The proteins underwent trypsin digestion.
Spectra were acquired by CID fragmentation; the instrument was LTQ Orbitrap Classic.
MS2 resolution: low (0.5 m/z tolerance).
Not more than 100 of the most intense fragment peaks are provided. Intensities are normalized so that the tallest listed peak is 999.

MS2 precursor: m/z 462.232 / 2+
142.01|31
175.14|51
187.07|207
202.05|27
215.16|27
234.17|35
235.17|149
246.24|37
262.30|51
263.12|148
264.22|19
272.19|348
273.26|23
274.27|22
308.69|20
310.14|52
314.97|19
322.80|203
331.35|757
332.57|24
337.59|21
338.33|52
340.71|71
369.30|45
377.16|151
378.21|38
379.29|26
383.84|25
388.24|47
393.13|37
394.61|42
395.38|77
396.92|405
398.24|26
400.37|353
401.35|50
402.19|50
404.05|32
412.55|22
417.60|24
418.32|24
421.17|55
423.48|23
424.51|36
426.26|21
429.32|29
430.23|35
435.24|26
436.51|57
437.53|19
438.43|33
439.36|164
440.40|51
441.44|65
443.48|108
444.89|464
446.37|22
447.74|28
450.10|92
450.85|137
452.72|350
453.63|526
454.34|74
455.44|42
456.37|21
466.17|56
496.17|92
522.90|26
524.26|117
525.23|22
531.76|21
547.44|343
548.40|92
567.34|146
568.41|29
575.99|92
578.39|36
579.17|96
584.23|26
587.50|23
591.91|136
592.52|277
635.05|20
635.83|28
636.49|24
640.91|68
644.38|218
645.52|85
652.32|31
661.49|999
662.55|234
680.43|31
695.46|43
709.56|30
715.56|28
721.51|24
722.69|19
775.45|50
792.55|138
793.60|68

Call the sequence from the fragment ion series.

A neutral mass of 922.449 Da follows from the precursor at m/z 462.232 with charge 2+.

y ions, from the C-terminus, starting at water plus a proton (19.018):
y1 175.14: +156.12 = R
y2 272.19: +97.05 = P
y3 400.37: +128.18 = K/Q
y4 547.44: +147.07 = F
y5 661.49: +114.05 = N
y6 792.55: +131.06 = M
Mass difference, last y ion to MH+: 130.91 = M

Series: b; read from: N-terminus; start: a proton (1.007):
b2 263.12: +262.11 = a gap that could be D + F, or D + M(+15.99), or M + M, or V + Y
b3 377.16: +114.04 = N
b4 524.26: +147.10 = F
b5 652.32: +128.06 = K/Q
Whole peptide (MH+, less water) minus the last b ion: 253.13 = a gap that could be P + R

It matches MMNFKPR, which is 922.452 Da by calculation. The masses do not tell K from Q, so that choice is not read from the ladders.

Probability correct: 99%
Annotated peaks:
y5	661.49
y5++	331.35
p-H2O++	453.63
y6++	396.92
y3	400.37
y2	272.19
y4	547.44
y5 13C	662.55
y5-NH3	644.38
b3	377.16
a2	235.17
b2	263.12
y6	792.55
b4	524.26
y4 13C	548.40
y5-NH3 13C	645.52
y6 13C	793.60
y1	175.14
y6-NH3	775.45
y3 13C	401.35
b3 13C	378.21
b5	652.32
b4 13C	525.23